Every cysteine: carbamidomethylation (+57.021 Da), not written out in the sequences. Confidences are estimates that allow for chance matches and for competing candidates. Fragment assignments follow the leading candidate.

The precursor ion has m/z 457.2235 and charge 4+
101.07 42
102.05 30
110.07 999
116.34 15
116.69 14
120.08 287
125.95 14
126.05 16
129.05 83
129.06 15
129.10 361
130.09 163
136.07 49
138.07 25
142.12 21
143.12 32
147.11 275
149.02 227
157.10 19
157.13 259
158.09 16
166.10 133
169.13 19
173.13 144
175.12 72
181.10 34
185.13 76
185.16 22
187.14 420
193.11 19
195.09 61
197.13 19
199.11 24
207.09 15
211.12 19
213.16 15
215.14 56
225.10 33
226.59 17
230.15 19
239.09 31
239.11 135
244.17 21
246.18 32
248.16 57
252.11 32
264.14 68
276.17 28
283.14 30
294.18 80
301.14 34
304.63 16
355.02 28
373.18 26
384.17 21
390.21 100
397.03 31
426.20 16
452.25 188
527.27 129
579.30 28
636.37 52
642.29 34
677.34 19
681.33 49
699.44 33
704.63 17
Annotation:
102.05	Imm-E
110.07	Imm-H
120.08	Imm-F
136.07	Imm-Y
158.09	y1-NH3
175.12	y1
211.12	a2
239.11	b2
264.14	y4^2
276.17	y2
390.21	y3
527.27	y4
642.29	y5
681.33	y11^2
Candidate: HTPEGRPYFVDHNTR, probability 0.99
Modifications: none | Precursor error: -0.4 ppm | Matched intensity: 37% | Backbone bonds with an ion: 7 of 14 | Residues whose order the peaks leave open: H1-T2, P3-E4, G5-V10

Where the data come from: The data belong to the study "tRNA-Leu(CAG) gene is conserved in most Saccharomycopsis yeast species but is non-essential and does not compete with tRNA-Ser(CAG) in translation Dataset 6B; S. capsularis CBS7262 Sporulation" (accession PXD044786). Organism of origin: Saccharomycopsis capsularis. Experimental condition: strain: CBS7262; material: cells; treatment: sporulation conditions; medium: YM agar; time: 24 days at 25°C. The digestion used trypsin. Acquisition was done on Q Exactive. The peak lists were processed by MaxQuant, which moves fragments of known charge to their 1+ m/z.